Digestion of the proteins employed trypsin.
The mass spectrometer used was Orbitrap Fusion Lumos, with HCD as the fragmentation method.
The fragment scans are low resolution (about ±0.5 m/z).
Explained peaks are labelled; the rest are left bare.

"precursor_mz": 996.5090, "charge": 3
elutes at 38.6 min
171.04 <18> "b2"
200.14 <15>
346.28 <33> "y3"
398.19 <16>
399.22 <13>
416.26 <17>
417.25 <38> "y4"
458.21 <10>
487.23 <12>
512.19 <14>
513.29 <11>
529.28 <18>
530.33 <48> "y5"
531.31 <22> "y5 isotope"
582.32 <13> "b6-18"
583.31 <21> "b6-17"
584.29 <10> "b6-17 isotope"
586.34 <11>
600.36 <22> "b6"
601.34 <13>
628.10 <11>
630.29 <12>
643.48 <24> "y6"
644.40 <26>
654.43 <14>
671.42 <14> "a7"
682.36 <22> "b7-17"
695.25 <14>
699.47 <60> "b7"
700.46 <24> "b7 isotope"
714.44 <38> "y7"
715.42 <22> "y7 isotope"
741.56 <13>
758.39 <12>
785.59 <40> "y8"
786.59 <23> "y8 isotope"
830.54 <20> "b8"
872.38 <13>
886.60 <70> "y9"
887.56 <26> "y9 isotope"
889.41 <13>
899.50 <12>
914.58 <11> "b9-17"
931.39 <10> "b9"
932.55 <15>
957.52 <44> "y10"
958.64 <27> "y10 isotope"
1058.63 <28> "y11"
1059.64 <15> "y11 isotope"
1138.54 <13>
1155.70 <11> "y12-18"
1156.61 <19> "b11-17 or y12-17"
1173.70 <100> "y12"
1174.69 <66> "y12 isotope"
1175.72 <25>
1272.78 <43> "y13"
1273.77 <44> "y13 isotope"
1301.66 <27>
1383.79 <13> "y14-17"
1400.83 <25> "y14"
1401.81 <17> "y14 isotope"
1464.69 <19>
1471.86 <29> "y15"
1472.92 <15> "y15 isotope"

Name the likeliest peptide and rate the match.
{"AVLDSNVMTNQNTQAQVDTATAAILAAQK": "high"}

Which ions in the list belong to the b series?
b2, b6, b7, b8 and b9.